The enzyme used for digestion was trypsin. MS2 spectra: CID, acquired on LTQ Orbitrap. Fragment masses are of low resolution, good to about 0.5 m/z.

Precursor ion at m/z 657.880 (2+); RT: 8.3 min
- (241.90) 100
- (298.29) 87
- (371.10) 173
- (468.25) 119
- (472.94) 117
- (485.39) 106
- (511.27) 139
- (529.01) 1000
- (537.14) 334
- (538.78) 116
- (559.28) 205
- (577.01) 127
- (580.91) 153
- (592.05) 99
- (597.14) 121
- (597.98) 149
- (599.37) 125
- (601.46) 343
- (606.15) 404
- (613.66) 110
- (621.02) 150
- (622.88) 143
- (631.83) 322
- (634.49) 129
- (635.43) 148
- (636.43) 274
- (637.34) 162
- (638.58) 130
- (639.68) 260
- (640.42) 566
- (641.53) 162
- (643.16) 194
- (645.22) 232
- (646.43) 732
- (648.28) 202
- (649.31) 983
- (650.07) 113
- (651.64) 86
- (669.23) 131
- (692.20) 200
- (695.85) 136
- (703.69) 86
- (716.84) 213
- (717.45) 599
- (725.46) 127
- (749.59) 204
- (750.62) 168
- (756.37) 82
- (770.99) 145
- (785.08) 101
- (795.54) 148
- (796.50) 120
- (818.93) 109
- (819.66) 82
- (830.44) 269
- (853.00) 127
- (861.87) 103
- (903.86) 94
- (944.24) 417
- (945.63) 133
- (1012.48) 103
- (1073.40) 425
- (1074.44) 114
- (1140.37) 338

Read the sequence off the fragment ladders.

In neutral form, the 2+ precursor at m/z 657.880 has a mass of 1313.745 Da.

y series from the C-terminal end, starting value H2O + H+ (19.018):
y? 559.28: +540.26 = a stretch of undetermined residues
y? 646.43: +87.15 = S
y? 717.45: +71.02 = A
y? 830.44: +112.99 = L/I
y? 944.24: +113.80 = N
y? 1073.40: +129.16 = E
Spacing between the final y ion and MH+: 241.35 = tentatively K/Q + L/I, order unknown

b ions, from the N-terminus, starting at a proton (1.007):
b? 371.10: +370.09 = a stretch of undetermined residues
b? 485.39: +114.29 = N
b? 669.23: +183.84 = tentatively A + L/I, or P + S, order unknown
b? 756.37: +87.14 = S
b? 1012.48: +256.11 = possibly K/Q + K/Q
b? 1140.37: +127.89 = K/Q
From the final b ion to the whole peptide (MH+ minus water): 156.37 = R

Combined: [gap 241.35]ENLAS[gap 256.11](K/Q)R. These steps give only the mass of each gap. Read L as L or I.

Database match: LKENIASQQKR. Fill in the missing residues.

241.35: LK, 241.179 by calculation
256.11: QQ, 256.117 by calculation
The peptide's calculated mass is 1313.742 Da.

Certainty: 0.99
Marked peaks: y4 559.28 | y5 646.43 | y6 717.45 | y7 830.44 | y8 944.24 | y8^2 472.94 | y9 1073.40 | y9^2 537.14 | y10^2 601.46 | b3 371.10 | b4 485.39 | b6 669.23 | b7 756.37 | b9 1012.48 | b10 1140.37 | b4-17 468.25 | y9 iso1 1074.44